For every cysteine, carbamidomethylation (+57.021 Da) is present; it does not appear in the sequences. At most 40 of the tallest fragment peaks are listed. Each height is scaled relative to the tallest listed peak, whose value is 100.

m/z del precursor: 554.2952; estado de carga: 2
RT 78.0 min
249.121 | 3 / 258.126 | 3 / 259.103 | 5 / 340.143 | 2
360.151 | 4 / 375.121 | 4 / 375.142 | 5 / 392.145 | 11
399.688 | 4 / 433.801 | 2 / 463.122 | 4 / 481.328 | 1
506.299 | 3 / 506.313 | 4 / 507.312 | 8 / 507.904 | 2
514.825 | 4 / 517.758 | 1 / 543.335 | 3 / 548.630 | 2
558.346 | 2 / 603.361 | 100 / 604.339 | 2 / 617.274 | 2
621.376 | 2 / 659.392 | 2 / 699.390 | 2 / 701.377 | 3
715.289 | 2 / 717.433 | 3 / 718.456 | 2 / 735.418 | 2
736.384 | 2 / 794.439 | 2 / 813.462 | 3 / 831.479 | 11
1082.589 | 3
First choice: EFDIPFIAR
Probability correct: 50%
Close rivals: EFDIPFLAR (prob. 50%)
Interpreted peaks (best match): 603.361 = y5, 392.145 = b3, 831.479 = y7, 259.103 = b2-H2O, 506.313 = y4, 813.462 = y7-H2O, 249.121 = a2

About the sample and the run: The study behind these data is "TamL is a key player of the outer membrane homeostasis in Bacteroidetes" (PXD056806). Material from Flavobacterium johnsoniae was analysed. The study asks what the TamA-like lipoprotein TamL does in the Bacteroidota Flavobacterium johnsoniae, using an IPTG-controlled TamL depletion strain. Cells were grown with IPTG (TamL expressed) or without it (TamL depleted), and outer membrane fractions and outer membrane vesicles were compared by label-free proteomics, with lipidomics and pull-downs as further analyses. Sample conditions: medium: CYE medium. Cleaved with trypsin. Spectra from timsTOF Pro.